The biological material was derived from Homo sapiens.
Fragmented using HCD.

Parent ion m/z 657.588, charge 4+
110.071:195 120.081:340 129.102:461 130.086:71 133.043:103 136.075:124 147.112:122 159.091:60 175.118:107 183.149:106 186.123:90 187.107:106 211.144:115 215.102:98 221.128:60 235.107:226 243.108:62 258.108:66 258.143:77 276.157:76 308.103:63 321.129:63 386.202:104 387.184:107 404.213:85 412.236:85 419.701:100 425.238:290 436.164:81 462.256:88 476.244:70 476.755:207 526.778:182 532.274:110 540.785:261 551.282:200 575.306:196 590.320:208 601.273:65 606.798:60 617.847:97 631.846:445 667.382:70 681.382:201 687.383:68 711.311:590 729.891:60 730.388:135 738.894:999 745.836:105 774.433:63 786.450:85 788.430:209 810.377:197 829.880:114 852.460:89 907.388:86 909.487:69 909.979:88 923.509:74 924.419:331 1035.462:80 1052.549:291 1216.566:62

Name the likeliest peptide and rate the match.
KPVNTFVHEPLVDVQNVC[Carbamidomethyl]FQEK
Match probability: 99%
Could also be: none in contention

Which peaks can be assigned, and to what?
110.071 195 imm H
120.081 340 imm F
129.102 461 y1-H2O
130.086 71 y1-NH3
133.043 103 imm C(cam)
136.075 124 unknown
147.112 122 y1
159.091 60 unknown
175.118 107 unknown
183.149 106 internal-PL-CO
186.123 90 unknown
187.107 106 internal-VD-CO
211.144 115 internal-PL
215.102 98 internal-VD
221.128 60 unknown
235.107 226 unknown
243.108 62 internal-QN
258.108 66 internal-QE
258.143 77 y2-H2O
276.157 76 y2
308.103 63 internal-C[Carbamidomethyl]F
321.129 63 unknown
386.202 104 y3-H2O
387.184 107 y3-NH3
404.213 85 y3
412.236 85 unknown
419.701 100 unknown
425.238 290 internal-PLVD
436.164 81 internal-C[Carbamidomethyl]FQ
462.256 88 b8^2+
476.244 70 unknown
476.755 207 unknown
526.778 182 b9^2+
532.274 110 unknown
540.785 261 unknown
551.282 200 y4
575.306 196 b10^2+
590.320 208 unknown
601.273 65 unknown
606.798 60 unknown
617.847 97 unknown
631.846 445 b11^2+
667.382 70 unknown
681.382 201 b12^2+
687.383 68 b6
711.311 590 y5
729.891 60 b13-H2O^2+
730.388 135 b13-NH3^2+
738.894 999 b13^2+
745.836 105 unknown
774.433 63 unknown
786.450 85 b7
788.430 209 b14^2+
810.377 197 y6
829.880 114 unknown
852.460 89 b15^2+
907.388 86 y7-NH3
909.487 69 b16^2+
909.979 88 unknown
923.509 74 b8
924.419 331 y7
1035.462 80 y8-NH3
1052.549 291 b9
1216.566 62 unknown

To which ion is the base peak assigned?
Peak m/z 738.894 -> b13^2+: the first 13 residues (KPVNTFVHEPLVD), charge 2+.

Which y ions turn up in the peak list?
y1, y2, y3, y4, y5, y6 and y7.